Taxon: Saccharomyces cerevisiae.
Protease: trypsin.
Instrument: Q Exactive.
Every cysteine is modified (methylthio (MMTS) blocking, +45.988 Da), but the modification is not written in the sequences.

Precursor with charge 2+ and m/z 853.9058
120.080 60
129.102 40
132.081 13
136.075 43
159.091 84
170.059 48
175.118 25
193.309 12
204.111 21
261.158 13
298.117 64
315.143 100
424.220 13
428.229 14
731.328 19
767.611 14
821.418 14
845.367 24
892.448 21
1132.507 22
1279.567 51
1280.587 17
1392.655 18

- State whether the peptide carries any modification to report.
  No reportable modification.

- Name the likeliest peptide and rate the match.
  WQIFTWNSGYNYK
Estimated probability: 0.99

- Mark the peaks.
  120.080: imm(F), 129.102: y1-18, 136.075: imm(Y), 159.091: imm(W), 261.158: internal IF, 298.117: b2-17, 315.143: b2, 424.220: y3, 428.229: b3, 731.328: y6, 845.367: y7, 1132.507: y9, 1279.567: y10, 1392.655: y11

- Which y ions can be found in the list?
  y3, y6, y7, y9, y10 and y11.

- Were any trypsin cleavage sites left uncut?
  None were missed.

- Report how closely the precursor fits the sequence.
  The deviation from the calculated m/z of 853.9017 is +4.8 ppm.

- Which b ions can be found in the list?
  b2 and b3.